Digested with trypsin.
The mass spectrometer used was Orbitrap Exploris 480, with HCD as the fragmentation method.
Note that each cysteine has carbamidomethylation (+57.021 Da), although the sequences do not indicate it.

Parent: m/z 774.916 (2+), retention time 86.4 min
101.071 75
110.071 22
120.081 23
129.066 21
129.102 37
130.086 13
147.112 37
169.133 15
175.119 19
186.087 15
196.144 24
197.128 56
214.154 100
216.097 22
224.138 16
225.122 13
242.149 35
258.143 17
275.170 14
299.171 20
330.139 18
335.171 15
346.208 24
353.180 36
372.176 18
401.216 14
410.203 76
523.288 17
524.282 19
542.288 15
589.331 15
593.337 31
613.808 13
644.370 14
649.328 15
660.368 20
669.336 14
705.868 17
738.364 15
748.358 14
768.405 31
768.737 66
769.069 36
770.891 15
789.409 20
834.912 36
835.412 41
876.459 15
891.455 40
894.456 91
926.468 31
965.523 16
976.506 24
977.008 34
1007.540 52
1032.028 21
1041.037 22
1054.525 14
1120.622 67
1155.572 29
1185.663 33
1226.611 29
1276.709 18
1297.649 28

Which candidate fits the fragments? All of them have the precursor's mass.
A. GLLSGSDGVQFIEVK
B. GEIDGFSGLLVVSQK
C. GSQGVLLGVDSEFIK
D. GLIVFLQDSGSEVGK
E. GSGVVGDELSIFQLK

Answer: C
Number of matched b and y ions: 1 for A, 2 for B, 8 for C, 1 for D and 1 for E.

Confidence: 99%
Peak identities: 147.112 [y1] | 738.364 [y6] | 894.456 [y8] | 1007.540 [y9] | 1120.622 [y10] | 1276.709 [y12] | 330.139 [b4] | 542.288 [b6] | 129.102 [y1-H2O] | 130.086 [y1-NH3] | 524.282 [b6-H2O] | 101.071 [imm. Q] | 120.081 [imm. F]
Probable second peptide in the scan: QIQGLIEELAATQHEAGSVAQK, 3+, precursor 774.41. Ions: 242.149 [b2] | 275.170 [y2] | 346.208 [y3] | 589.331 [y6] | 660.368 [y7] | 789.409 [y8] | 926.468 [y9] | 1054.525 [y10] | 1155.572 [y11] | 1226.611 [y12] | 1297.649 [y13]